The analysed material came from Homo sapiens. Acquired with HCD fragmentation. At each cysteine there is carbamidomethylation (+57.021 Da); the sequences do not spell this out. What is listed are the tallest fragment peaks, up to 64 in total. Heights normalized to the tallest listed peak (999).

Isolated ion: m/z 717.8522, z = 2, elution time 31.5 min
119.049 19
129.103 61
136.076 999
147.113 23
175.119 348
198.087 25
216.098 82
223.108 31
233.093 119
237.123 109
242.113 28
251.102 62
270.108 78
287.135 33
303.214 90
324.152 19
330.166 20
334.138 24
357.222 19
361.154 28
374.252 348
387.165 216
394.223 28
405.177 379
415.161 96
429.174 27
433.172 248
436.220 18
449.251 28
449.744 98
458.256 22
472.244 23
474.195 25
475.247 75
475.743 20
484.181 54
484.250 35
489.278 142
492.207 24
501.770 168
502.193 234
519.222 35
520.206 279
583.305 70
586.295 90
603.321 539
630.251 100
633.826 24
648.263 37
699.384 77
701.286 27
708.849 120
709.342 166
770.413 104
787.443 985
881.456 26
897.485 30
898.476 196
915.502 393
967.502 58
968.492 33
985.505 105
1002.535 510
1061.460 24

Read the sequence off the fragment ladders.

Precursor m/z = 717.8522, charge = 2+, neutral mass = 1433.690 Da.

y fragments, read from the C-terminus, starting with one water and one proton (19.018):
y1 175.119: +156.101 = R
y2 303.214: +128.095 = K
y3 374.252: +71.038 = A
y4 489.278: +115.026 = D
y5 603.321: +114.043 = N
y7 787.443: +184.122 = perhaps A + L/I (order unknown)
y8 915.502: +128.059 = Q
y9 1002.535: +87.033 = S
The last y ion falls 432.16 short of MH+, which corresponds to a gap that this step does not resolve

Start at 1.007 (a proton) and follow the b series from the N-terminus:
b? 270.108: +269.101 = a gap that this step does not resolve
b? 433.172: +163.064 = Y
b? 520.206: +87.034 = S
b? 648.263: +128.057 = Q
b? 1061.460: +413.197 = a gap that this step does not resolve
Going from the last b ion to the whole peptide (MH+ minus water): 355.23 = a gap that this step does not resolve

Result: [gap 269.101]YSQ[gap 184.122]NDAKR, incomplete where a mass is shown.

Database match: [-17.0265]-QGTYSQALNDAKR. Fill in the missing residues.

269.101: [-17.0265]-QGT, 269.101 by calculation
184.122: AL, 184.121 by calculation
The whole peptide comes to 1433.690 Da, against 1433.690 measured.

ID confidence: 0.99
Identified fragments: y1 (175.119), y2 (303.214), y3 (374.252), y4 (489.278), y5 (603.321), y7 (787.443), y7(2+) (394.223), y8 (915.502), y8(2+) (458.256), y9 (1002.535), y9(2+) (501.770), y10(2+) (583.305), y11(2+) (633.826), b3 (270.108), b4 (433.172), b5 (520.206), b6 (648.263), b10 (1061.460), y3-17 (357.222), y5-17 (586.295), y6-17 (699.384), y7-17 (770.413), y8-18 (897.485), y8-17 (898.476), y8-18(2+) (449.251), y8-17(2+) (449.744), y9-17 (985.505), b4-18 (415.161), b5-18 (502.193), b6-18 (630.251), b7-18 (701.286), a3 (242.113), a4 (405.177), a5 (492.207), prec-18(2+) (708.849), prec-17(2+) (709.342), internal SQ-18 (198.087), internal SQ (216.098), internal YS-28 (223.108), internal YS-18 (233.093), internal YS (251.102), internal SQA (287.135), Imm-Y (136.076)